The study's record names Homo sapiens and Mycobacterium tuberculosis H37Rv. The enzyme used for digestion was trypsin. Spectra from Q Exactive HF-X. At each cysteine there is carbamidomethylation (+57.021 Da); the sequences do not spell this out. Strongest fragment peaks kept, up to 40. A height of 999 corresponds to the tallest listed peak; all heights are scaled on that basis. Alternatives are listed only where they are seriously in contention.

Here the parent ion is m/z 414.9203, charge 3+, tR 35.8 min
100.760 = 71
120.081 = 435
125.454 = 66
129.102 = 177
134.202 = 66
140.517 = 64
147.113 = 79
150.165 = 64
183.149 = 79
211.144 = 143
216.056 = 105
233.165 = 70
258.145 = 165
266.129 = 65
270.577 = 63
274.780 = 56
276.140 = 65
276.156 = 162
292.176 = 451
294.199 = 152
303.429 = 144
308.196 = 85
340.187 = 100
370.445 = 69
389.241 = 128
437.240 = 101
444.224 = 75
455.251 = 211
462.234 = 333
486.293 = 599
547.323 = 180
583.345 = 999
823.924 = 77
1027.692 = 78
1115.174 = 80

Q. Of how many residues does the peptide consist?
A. The peptide is 11 residues long.

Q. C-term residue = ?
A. K (lysine).

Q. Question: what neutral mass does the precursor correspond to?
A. It comes to 1241.739 Da, via (m/z − 1.00728) × 3.

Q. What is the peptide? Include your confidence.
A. IKASFIPPLEK (confident, 99%)

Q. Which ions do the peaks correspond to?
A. immonium F 120.081; y1-18 129.102; y1 147.113; internal IP-28 183.149; internal IP 211.144; y2-18 258.145; y2 276.156; y5^2+ 292.176; internal IPP 308.196; internal PLE 340.187; y3 389.241; internal PPLE 437.240; y4 486.293; b5 547.323; y5 583.345

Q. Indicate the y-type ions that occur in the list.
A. y1, y2, y3, y4 and y5.

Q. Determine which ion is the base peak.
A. m/z: 583.345 | Ion: y5 | Description: the last 5 residues (PPLEK), charge 1+